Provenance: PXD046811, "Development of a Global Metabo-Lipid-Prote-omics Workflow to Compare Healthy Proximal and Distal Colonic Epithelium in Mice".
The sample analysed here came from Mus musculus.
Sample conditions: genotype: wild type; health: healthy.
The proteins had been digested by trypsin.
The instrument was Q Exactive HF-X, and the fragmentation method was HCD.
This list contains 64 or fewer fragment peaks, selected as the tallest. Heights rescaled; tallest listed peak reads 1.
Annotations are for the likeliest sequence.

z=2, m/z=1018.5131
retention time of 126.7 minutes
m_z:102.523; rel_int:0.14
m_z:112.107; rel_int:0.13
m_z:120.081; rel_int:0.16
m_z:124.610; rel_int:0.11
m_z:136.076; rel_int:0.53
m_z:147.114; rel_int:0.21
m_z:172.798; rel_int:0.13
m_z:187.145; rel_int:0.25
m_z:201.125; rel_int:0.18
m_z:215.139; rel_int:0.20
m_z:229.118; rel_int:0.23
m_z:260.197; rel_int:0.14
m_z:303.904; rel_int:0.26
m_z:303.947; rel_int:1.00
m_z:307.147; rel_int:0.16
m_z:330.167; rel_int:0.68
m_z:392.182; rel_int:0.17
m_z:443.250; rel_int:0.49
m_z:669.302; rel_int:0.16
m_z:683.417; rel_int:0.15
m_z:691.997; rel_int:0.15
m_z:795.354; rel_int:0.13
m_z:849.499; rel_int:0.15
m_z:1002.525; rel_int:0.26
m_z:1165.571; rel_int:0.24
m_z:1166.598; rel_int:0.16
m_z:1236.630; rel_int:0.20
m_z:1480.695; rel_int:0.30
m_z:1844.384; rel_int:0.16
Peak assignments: 147.114 is y1 +K, 260.197 is y2 +L, 683.417 is y5 +FYI, 1002.525 is y8 +GFD, 1165.571 is y9 +Y, 1236.630 is y10 +A, 1480.695 is y12 +DE, 215.139 is b2 +TL, 330.167 is b3 +D, 443.250 is b4 +L, 187.145 is a2, 201.125 is int. LD-CO, 229.118 is int. LD, 120.081 is imm F, 136.076 is imm Y
Peptide matches:
- TLDLIDEAYGFDFYILK, 99%
Modified residues: none
Formula: C98H142N18O29
Matched intensity: 58%
Bonds covered: 10 of 16
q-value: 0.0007
Protein's organism: Mus musculus
Order not shown by the fragments: T1-L2, D6-E7, G10-D12, F13-I15